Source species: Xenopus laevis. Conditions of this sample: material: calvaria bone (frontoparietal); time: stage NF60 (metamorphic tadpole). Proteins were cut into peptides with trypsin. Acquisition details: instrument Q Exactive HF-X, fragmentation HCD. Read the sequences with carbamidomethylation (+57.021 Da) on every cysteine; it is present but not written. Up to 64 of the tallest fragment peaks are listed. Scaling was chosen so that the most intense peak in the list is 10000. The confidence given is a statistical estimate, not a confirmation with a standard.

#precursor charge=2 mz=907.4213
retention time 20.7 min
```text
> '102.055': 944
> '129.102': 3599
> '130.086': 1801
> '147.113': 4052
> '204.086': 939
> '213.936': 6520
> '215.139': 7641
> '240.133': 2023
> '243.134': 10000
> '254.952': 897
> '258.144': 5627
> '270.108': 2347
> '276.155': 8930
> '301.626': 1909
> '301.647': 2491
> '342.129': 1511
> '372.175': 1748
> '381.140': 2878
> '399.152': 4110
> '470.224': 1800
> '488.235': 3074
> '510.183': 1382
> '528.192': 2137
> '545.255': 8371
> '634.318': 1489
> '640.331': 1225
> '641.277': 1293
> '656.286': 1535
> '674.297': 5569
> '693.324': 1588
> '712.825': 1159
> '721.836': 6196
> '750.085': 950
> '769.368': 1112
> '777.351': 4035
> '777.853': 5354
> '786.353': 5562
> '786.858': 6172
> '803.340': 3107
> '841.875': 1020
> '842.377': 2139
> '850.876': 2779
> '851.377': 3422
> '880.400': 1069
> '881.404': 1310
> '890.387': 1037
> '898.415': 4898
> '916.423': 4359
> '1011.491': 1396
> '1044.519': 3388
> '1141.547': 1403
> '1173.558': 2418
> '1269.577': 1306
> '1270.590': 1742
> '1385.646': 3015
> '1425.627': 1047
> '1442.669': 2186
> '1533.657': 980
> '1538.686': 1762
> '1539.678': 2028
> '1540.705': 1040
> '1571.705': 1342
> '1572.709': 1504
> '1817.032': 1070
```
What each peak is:
147.113  y1
276.155  y2
488.235  y4
545.255  y5
674.297  y6
803.340  y7
916.423  y8
1044.519  y9
1173.558  y10
1385.646  y12
693.324  y12++
1442.669  y13
721.836  y13++
1571.705  y14
786.353  y14++
850.876  y15++
243.134  b2
372.175  b3
641.277  b6
898.415  b8
1011.491  b9
1269.577  b11
1538.686  b14
129.102  y1-H2O
130.086  y1-NH3
258.144  y2-H2O
470.224  y4-H2O
656.286  y6-H2O
1270.590  y11-H2O
1425.627  y13-NH3
712.825  y13-H2O++
777.351  y14-H2O++
777.853  y14-NH3++
841.875  y15-H2O++
880.400  b8-H2O
215.139  a2
270.108  internal GPD
342.129  internal PDE
399.152  internal EGPD
102.055  imm(E)
786.858  y14++ 13C
851.377  y15++ 13C
1539.678  b14 13C
1572.709  y14 13C
Putative IDs:
1. LEEGPDEKLEEGPDEK	0.99
Modifications: none
Molecular formula: C76H120N18O33
Precursor mass error: +0.8 ppm
Intensity explained: 81%
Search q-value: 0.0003
Protein match: MGC86518 protein (serpinf2.S, Q66IN0)
Precursor neutral mass: 1812.828 Da
Residues whose order the peaks leave open: P5-D6, P13-D14